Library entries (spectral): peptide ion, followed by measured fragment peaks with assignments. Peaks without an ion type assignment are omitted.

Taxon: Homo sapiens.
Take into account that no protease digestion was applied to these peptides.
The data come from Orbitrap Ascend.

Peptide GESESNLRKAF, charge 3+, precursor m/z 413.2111
120.081 18 immonium F
159.076 20 a2
187.072 8 b2
237.125 4 y2
366.215 2 y6-NH3²⁺
521.322 6 y4
634.405 8 y5
748.449 9 y6
835.480 100 y7
946.512 19 y8-H2O
964.522 17 y8
1051.554 73 y9
1162.590 8 y10-H2O
Chance of being right: 0.99